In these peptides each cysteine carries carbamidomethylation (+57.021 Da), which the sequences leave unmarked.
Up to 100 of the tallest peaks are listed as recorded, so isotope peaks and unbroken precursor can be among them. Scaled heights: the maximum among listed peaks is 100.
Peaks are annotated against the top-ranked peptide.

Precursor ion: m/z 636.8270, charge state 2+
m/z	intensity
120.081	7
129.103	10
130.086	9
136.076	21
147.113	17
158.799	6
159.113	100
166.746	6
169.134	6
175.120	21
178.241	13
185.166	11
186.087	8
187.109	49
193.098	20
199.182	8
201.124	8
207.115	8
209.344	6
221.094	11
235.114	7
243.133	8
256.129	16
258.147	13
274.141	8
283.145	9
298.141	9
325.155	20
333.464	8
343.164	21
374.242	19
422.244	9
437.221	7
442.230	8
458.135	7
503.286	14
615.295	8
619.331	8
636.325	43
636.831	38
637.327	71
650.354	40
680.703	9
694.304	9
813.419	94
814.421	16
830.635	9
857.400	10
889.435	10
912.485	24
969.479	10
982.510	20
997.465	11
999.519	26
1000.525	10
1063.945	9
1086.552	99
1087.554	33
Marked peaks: 159.11 -> a2+, 1086.55 -> y9+, 813.42 -> y6+, 187.11 -> b2+, 650.35 -> y5+, 636.83 -> precursor++, 1087.55 -> y9+ 13C, 999.52 -> y8+, 912.49 -> y7+, 343.16 -> b4-H2O+, 136.08 -> imm(Y), 374.24 -> y3+, 147.11 -> y1+, 814.42 -> y6+ 13C, 256.13 -> b3-H2O+, 503.29 -> y4+, 129.10 -> y1-H2O+, 1000.53 -> y8+ 13C, 130.09 -> y1-NH3+, 442.23 -> b5-H2O+, 274.14 -> b3+, 120.08 -> imm(F)
Proposed peptides:
  SVSSVYFENLK (prob. 0.99)
From protein: 5-oxoprolinase (CELE_Y38F2AR.12, A0A9S2)
Residues: 658-668
Observed mass: 1271.639 Da
Order taken from the database: S1-V2, N9-L10

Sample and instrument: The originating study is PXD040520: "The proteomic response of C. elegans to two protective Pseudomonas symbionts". Taxonomy: Caenorhabditis elegans. The sample: material: whole body; genotype: wild type; treatment: Pseudomonas lurida MYb11; time: 12 h post L4 (young adult); medium: peptone-free medium plates. Proteins were proteolysed with trypsin. MS instrument: Orbitrap Fusion Lumos | fragmentation: HCD.